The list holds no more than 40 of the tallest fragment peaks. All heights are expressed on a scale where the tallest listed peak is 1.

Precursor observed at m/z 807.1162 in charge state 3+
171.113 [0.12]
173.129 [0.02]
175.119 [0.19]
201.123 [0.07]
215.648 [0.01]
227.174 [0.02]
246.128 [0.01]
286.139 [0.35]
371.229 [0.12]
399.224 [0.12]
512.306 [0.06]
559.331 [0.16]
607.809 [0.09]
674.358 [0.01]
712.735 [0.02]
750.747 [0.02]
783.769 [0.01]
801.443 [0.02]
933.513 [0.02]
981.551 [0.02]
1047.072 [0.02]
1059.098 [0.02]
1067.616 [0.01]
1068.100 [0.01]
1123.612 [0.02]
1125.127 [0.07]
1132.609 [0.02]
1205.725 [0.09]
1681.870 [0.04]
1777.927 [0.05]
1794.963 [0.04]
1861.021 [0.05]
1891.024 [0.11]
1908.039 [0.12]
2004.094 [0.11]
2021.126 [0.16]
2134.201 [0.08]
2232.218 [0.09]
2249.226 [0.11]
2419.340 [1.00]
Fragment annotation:
ion	m/z
b2	171.113
y1	175.119
y3^2+	215.648
internal IL	227.174
b3	286.139
a4	371.229
b4	399.224
b5	512.306
y4	559.331
y9^2+	607.809
y5	674.358
prec-17^3+	801.443
y17-17^2+	1059.098
y17^2+	1067.616
y18^2+	1125.127
b11	1205.725
y13	1681.870
y14-17	1777.927
y14	1794.963
b16	1861.021
y15-17	1891.024
y15	1908.039
y16-17	2004.094
y16	2021.126
y17	2134.201
y18-17	2232.218
y18	2249.226
prec	2419.340
Best hit: AVDILLLVRPDYTIYDEVRR - firm, 99%
Formula: C110H179N29O32
Monoisotopic mass: 2418.3271 Da
Explained intensity: 93%
Bonds covered: 11 of 19
Protein: Putative PilT domain protein/Type II secretion system protein E (NVIE_007780, A0A060HP73)
Position in protein: 320-339
Species: Nitrososphaera viennensis
Neutral mass: 2418.327 Da
Stretches of unproven order: A1-V2, V8-D11, Y12-Y15, V18-R19

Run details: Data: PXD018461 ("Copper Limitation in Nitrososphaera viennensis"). The sample material stems from Nitrososphaera viennensis EN76. Conditions of this sample: strain: EN76; material: cells; treatment: copper limitation (TETA chelator); time: 13 days; extract: TRIzol protein extract. Cleavage enzyme: trypsin. Measurements were performed with Q Exactive Plus as the instrument. Charge deconvolution was applied to those fragments whose charge was readable.